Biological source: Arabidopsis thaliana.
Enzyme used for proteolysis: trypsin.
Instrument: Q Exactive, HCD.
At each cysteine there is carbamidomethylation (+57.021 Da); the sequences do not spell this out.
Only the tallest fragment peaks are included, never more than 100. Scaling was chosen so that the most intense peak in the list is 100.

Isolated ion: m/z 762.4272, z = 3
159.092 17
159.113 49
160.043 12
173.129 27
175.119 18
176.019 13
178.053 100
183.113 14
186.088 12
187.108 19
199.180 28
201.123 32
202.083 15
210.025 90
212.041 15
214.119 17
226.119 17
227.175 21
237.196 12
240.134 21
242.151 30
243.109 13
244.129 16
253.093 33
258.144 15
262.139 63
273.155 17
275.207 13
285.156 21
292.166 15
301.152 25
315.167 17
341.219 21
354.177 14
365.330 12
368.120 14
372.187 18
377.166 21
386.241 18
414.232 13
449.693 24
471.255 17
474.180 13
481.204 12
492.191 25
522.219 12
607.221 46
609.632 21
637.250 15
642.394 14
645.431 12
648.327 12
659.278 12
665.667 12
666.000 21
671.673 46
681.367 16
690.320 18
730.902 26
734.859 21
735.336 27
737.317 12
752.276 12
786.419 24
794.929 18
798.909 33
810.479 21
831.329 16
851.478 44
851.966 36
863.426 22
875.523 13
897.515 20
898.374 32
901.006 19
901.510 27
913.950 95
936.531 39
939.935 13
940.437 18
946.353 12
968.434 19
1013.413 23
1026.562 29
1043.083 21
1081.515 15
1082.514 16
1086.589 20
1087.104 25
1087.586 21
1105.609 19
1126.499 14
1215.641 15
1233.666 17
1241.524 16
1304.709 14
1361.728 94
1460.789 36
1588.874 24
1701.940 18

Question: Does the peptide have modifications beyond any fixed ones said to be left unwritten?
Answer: Nope.

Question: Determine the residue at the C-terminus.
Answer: K, that is, lysine.

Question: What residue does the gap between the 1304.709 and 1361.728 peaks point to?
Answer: A difference of 57.019 is observed; it matches glycine (G), residue mass 57.021.

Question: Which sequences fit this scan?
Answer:
* LSGGVAVIQVGAQTETELKEKK (confident)

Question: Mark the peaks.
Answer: a2 at 173.13; b2-H2O at 183.11; b2 at 201.12; int. SGG at 202.08; int. GGV at 214.12; b3-H2O at 240.13; b3 at 258.14; y2 at 275.21; int. QVG at 285.16; int. AQT at 301.15; b4 at 315.17; int. VIQ at 341.22; y3-H2O at 386.24; b5 at 414.23; y5 at 645.43; y12(2+) at 681.37; y13(2+) at 730.90; y14-NH3(2+) at 786.42; y14(2+) at 794.93; y15(2+) at 851.48; y7 at 875.52; y16(2+) at 901.01; y16(2+) isotope at 901.51; y17(2+) at 936.53; y20(2+) at 1043.08; y21(2+) at 1086.59; y9-H2O at 1087.59; y9 at 1105.61; y10-H2O at 1215.64; y10 at 1233.67; y11 at 1304.71; y12 at 1361.73; y13 at 1460.79; y14 at 1588.87; y15 at 1701.94

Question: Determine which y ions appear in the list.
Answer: y2, y5, y7, y9, y10, y11, y12, y13, y14, y15, y16, y17, y20 and y21.

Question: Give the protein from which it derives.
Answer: Chaperonin 60 subunit beta 1, chloroplastic (CPN60B1, P21240), residues 426 to 447 (not unique: other genes encoding it, 7).

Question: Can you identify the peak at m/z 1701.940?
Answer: m/z 1701.940 = y15; the last 15 residues (IQVGAQTETELKEKK), charge 1+.